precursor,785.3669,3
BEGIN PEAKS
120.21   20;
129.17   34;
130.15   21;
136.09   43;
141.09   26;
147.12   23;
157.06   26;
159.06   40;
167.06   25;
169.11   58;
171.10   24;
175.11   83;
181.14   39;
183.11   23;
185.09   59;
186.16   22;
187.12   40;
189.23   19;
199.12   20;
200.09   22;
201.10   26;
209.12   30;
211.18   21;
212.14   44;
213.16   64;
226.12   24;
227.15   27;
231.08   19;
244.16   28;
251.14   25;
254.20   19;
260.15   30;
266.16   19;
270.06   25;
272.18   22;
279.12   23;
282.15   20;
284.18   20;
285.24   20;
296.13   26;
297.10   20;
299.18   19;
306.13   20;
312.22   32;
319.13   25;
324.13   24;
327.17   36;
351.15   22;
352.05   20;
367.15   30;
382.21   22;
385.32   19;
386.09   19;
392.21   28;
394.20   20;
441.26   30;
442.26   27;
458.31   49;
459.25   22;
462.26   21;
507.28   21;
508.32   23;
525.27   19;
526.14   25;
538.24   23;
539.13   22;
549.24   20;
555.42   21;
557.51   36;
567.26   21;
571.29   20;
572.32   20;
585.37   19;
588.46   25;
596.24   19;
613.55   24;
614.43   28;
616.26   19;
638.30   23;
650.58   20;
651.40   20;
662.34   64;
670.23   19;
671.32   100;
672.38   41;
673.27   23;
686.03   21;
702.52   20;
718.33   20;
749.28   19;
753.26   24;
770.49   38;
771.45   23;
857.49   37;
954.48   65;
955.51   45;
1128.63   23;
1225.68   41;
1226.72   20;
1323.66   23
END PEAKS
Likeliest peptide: ESPAGTPNPT[+79.9663]PPSSPSVGGVPWR
ID confidence: 0.70
Runners-up: ESPAGT[+79.9663]PNPTPPSSPSVGGVPWR, probability 0.25; ES[+79.9663]PAGTPNPTPPSSPSVGGVPWR, probability 0.05
Observed mass: 2353.079 Da
What each peak is for the leading candidate: y1 at 175.11 | y2^2 at 181.14 | y3 at 458.31 | y4 at 557.51 | y5 at 614.43 | y6 at 671.32 | y7 at 770.49 | y8 at 857.49 | y9 at 954.48 | y11 at 1128.63 | y12 at 1225.68 | y12^2 at 613.55 | y13^2 at 662.34 | b15^2 at 749.28 | y3-17 at 441.26 | b2-18 at 199.12 | b3-18 at 296.13 | b4-18 at 367.15 | b6-18 at 525.27 | imm W at 159.06 | y6 isotope at 672.38 | y7 isotope at 771.45 | y9 isotope at 955.51 | y12 isotope at 1226.72

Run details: The sample was obtained from Mus musculus. Data acquired on Orbitrap Fusion Lumos. The fragment scans are low resolution (about ±0.5 m/z).